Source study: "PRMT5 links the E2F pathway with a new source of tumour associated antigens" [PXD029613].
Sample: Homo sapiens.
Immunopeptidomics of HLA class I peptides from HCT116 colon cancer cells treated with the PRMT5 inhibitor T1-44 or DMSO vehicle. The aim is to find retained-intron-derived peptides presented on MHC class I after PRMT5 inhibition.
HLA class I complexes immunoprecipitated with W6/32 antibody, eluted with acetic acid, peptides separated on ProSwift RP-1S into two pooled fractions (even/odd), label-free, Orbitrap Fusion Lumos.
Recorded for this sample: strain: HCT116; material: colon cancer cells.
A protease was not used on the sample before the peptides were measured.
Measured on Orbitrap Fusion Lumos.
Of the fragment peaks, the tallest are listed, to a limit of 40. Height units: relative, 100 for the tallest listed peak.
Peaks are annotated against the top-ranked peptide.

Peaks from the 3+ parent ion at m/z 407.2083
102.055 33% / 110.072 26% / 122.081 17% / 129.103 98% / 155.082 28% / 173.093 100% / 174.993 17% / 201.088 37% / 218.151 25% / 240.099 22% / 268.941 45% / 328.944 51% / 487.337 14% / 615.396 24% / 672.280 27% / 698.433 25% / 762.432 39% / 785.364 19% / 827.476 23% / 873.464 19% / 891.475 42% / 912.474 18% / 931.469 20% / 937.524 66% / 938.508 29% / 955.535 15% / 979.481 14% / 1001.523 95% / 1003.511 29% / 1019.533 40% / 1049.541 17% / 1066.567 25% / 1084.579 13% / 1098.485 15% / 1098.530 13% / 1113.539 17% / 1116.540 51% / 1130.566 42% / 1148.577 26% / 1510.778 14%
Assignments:
* 218.151 = y2
* 487.337 = y4
* 615.396 = y5
* 762.432 = y6
* 891.475 = y7
* 1019.533 = y8
* 1148.577 = y9
* 201.088 = b2
* 1130.566 = b9
* 698.433 = y6-64
* 827.476 = y7-64
* 873.464 = y7-18
* 955.535 = y8-64
* 1001.523 = y8-18
* 1084.579 = y9-64
* 1066.567 = b9-64
* 1113.539 = b9-17
* 173.093 = a2
* 102.055 = imm(E)
Peptide call: AEQEM(ox)QRIKA (high, 99%)
Modified residues: oxidation on M5
Calculated monoisotopic mass: 1218.6027 Da
Precursor error: +0.3 ppm
Share of listed intensity explained: 51%
Backbone bonds with an ion: 8 of 9
Source protein: Merlin (NF2, P35240)
Protein positions: 405-414
Protein's organism: Homo sapiens
Observed mass: 1218.603 Da
Order not fixed by the main ion series: R7-I8